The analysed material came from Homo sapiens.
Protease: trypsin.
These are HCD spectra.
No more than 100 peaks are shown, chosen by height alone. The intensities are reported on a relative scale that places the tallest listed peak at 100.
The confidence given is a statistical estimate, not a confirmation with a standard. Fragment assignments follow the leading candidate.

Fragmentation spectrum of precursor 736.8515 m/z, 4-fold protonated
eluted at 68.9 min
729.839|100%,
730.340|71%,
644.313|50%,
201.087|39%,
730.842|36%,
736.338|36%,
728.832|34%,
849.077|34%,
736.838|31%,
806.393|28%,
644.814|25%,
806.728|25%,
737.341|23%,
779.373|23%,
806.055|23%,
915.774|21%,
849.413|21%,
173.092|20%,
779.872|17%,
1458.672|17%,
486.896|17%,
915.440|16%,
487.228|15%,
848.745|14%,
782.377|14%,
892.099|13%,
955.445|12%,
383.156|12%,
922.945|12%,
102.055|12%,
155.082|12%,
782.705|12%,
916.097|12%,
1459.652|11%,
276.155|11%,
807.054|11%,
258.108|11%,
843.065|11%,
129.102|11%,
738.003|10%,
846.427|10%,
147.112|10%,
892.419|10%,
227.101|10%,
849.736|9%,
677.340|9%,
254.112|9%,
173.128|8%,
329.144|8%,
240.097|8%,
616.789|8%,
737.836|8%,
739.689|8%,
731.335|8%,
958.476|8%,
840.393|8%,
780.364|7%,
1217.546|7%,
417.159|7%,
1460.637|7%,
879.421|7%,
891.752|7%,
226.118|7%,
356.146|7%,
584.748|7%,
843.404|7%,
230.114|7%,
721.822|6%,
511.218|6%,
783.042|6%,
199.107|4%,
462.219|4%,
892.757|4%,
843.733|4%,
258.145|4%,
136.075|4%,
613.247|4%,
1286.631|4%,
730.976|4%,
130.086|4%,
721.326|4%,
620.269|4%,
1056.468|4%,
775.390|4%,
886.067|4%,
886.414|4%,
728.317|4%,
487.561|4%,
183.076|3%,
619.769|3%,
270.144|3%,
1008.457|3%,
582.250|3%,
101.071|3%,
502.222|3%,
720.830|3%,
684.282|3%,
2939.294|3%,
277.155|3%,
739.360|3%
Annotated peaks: {"101.071": "immonium Q", "102.055": "a1", "129.102": "y1-18", "130.086": "y1-17", "147.112": "y1", "173.092": "a2", "183.076": "b2-18", "199.107": "int PE-28", "201.087": "b2", "227.101": "int PE", "230.114": "int EQ-28", "240.097": "int EQ-18", "254.112": "b3-18", "258.108": "int EQ", "258.145": "y2-18", "276.155": "y2", "277.155": "y2+i", "329.144": "int AEQ", "356.146": "int PEE", "383.156": "b4-18", "462.219": "y4", "486.896": "y13^3", "487.228": "y13^3+i", "487.561": "y13^3+2i", "511.218": "b5-18", "582.250": "b6-18", "613.247": "int PEEEQ", "616.789": "y11^2", "684.282": "int PEEEQA", "720.830": "y13-18^2", "721.326": "y13-17^2", "721.822": "y13-17^2+i", "729.839": "y13^2", "730.340": "y13^2+i", "730.842": "y13^2+2i", "739.360": "y20^3", "775.390": "y7", "779.373": "y14^2", "779.872": "y14^2+i", "782.377": "y21^3", "782.705": "y21^3+i", "783.042": "y21^3+2i", "806.055": "y22^3", "806.393": "y22^3+i", "806.728": "y22^3+2i", "846.427": "y8", "848.745": "y23^3", "849.077": "y23^3+i", "849.413": "y23^3+2i", "879.421": "y16^2", "891.752": "y24^3", "915.440": "y25^3", "915.774": "y25^3+i", "922.945": "y17^2", "1458.672": "y13"}
Leading candidate: EAAEQAERSQSSIVPEEEQAANKGEEK (almost certain, 99%)
Modifications: none
Chemical formula: C119H194N36O51
Mass error: +2.6 ppm
Bond coverage: 16 of 26